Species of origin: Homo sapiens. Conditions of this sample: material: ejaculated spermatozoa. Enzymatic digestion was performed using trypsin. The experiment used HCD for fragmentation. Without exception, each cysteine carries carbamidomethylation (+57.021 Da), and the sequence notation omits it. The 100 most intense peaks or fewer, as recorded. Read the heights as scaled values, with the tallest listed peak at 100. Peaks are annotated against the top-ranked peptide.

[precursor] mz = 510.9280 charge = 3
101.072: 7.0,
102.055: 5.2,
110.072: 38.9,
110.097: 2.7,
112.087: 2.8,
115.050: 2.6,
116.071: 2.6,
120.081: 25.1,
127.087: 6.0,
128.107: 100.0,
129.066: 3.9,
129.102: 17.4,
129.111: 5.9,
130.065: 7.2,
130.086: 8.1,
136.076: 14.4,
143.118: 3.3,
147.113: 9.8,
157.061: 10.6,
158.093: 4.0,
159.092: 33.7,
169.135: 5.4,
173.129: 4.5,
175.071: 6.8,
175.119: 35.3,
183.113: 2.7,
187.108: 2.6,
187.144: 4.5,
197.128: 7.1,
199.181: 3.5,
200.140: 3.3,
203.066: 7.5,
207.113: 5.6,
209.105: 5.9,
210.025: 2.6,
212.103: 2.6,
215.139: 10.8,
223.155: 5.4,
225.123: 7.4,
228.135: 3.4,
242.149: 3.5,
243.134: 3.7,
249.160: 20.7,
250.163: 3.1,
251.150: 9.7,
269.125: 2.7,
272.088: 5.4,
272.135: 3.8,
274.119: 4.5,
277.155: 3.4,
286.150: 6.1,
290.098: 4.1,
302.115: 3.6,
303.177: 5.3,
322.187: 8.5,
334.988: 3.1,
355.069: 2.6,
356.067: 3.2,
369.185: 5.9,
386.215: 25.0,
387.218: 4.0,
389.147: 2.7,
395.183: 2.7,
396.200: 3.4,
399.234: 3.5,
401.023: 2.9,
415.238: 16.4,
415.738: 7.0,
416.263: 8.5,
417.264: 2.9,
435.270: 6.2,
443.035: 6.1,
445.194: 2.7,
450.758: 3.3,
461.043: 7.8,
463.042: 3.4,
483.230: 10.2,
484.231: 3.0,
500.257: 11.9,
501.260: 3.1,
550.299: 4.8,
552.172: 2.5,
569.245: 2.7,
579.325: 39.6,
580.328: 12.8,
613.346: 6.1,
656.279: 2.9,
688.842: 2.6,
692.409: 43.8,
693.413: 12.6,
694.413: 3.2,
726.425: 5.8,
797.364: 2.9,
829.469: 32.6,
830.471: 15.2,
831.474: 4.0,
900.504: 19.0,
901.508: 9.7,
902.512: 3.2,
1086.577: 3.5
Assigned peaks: 128.107 a1; 692.409 y5; 579.325 y4; 110.072 imm(H); 175.119 y1; 159.092 imm(W); 829.469 y6; 249.160 int LY-CO; 900.504 y7; 415.238 y6^2+; 830.471 y6 isotope; 136.076 imm(Y); 580.328 y4 isotope; 693.413 y5 isotope; 215.139 a2; 157.061 int SS-H2O; 901.508 y7 isotope; 251.150 int HL; 416.263 y3; 322.187 int AHL; 203.066 int SD; 225.123 b2-H2O; 101.072 imm(Q); 415.738 y6^2+ isotope; 175.071 int SS; 286.150 y2-NH3; 209.105 int AH; 129.111 a1 isotope; 272.088 int SSD-H2O; 223.155 int HL-CO; 303.177 y2; 274.119 int DW-CO; 290.098 int SSD; 831.474 y6 2nd isotope; 158.093 y1-NH3; 243.134 b2; 302.115 int DW; 399.234 y3-NH3; 242.149 int LQ; 1086.577 y8; 277.155 int LY; 450.758 y7^2+; 902.512 y7 2nd isotope; 694.413 y5 2nd isotope; 250.163 int LY-CO isotope; 417.264 y3 isotope; 112.087 imm(R-NH3); 389.147 int SDW; 445.194 b4; 395.183 int WAH
Proposed peptides:
#1 [Acetyl]-LSSDWAHLYLQR (confidence 99%)
Elemental formula: C70H103N19O20
Calculated monoisotopic mass: 1529.7627 Da
Precursor error: -0.3 ppm
From protein: Disintegrin and metalloproteinase domain-containing protein 30 (ADAM30, Q9UKF2)
Location: 288-299
Protein's organism: Homo sapiens
Measured neutral mass: 1529.762 Da
Order not fixed by the main ion series: L1-S2, S3-D4